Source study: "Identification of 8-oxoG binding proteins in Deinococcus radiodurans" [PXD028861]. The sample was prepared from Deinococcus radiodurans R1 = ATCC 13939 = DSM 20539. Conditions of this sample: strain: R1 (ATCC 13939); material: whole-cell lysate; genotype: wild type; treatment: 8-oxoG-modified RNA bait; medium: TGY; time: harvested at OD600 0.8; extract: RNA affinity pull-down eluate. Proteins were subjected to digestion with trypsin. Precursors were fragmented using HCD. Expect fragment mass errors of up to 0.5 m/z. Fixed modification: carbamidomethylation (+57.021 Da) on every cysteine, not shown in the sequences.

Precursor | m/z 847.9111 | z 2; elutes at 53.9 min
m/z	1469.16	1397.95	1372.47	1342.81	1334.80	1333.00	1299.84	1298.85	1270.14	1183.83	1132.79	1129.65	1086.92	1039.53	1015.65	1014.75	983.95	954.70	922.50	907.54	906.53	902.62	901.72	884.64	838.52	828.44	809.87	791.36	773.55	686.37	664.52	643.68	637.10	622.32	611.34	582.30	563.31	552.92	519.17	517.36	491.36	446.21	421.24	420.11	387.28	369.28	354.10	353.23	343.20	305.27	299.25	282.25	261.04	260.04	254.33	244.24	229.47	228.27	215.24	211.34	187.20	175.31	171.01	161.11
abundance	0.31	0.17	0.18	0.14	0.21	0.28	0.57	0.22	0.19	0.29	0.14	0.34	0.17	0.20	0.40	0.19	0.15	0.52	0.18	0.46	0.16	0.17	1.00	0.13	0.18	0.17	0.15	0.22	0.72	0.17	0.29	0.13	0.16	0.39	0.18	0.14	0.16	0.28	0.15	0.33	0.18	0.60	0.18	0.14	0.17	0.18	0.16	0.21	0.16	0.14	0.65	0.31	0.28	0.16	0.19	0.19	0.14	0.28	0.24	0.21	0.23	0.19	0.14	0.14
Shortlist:
1. IFTGM[Oxidation]DLQAQQAAER 0.99
Modifications: oxidation on M5
Chemical formula: C71H115N21O25S
Precursor error: -1.0 ppm
Intensity explained: 25%
Bond coverage: 8 of 14
Protein match: peptidoglycan glycosyltransferase (DR_0479, Q9RX36)
Location: 370-384
Neutral mass: 1693.808 Da
Annotation: [(175.31, "y1 +R"), (446.21, "y4 +AAE"), (773.55, "y7 +AQQ"), (387.28, "y7^2"), (901.72, "y8 +Q"), (1014.75, "y9 +L"), (1129.65, "y10 +D"), (791.36, "y14^2"), (261.04, "b2 +IF"), (922.50, "b8"), (902.62, "y8 isotope")]